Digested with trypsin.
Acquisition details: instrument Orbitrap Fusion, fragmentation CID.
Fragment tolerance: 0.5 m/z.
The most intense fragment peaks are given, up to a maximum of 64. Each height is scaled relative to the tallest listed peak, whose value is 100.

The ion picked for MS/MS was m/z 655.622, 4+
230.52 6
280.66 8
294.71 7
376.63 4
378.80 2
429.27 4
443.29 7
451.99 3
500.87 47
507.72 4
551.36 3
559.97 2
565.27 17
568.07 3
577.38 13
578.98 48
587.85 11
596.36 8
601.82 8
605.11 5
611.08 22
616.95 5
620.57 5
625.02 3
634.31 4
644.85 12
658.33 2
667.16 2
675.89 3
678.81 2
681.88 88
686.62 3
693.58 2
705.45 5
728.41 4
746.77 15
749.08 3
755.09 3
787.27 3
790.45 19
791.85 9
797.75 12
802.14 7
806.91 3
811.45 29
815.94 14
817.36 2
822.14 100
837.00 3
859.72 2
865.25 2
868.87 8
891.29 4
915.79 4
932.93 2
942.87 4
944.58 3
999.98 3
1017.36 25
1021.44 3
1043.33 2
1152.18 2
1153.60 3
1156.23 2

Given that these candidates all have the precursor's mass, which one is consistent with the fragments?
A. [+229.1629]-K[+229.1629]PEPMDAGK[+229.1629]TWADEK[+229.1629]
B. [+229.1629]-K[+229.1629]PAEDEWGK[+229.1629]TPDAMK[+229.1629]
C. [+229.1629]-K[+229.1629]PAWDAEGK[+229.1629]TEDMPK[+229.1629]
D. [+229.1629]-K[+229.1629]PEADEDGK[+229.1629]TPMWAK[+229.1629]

B fits best.

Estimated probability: 0.99
Peak labels: {"b6^2+": 565.27, "b9^3+": 577.38, "b10^3+": 611.08, "y7^2+": 625.02, "y8-NH3^2+ or y8-H2O^2+": 644.85, "y9^2+": 746.77, "y5": 790.45, "y11^2+": 868.87, "y12^2+": 932.93, "y14^2+": 1017.36}